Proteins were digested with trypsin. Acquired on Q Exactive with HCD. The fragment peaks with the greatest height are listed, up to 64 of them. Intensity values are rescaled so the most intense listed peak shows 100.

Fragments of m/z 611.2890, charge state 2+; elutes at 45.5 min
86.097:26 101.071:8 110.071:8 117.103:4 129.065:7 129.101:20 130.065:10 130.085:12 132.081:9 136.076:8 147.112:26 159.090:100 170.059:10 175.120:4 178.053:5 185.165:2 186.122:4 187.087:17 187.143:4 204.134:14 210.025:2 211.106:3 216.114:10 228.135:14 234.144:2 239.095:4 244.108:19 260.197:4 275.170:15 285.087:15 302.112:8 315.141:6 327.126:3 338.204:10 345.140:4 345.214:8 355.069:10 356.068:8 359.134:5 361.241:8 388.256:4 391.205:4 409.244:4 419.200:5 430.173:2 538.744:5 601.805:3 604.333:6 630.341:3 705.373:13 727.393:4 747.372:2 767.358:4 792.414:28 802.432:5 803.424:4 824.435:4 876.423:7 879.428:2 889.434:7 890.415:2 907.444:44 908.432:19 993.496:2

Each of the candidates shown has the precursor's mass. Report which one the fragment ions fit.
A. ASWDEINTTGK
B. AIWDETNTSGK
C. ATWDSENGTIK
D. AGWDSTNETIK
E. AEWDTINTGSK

It is D, AGWDSTNETIK.

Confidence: very high, 99%
Fragment annotation:
159.090 imm(W)
907.444 y8
792.414 y7
147.112 y1
86.097 imm(L/I)
129.101 y1-H2O
244.108 int(GW)
705.373 y6
130.085 y1-NH3
216.114 int(GW-CO)
361.241 y3
302.112 int(WD)
101.071 a2
129.065 b2
889.434 y8-H2O
315.141 b3
604.333 y5
538.744 y9-NH3^2
359.134 int(GWD)
345.140 int(TNE)
260.197 y2
890.415 y8-NH3
430.173 b4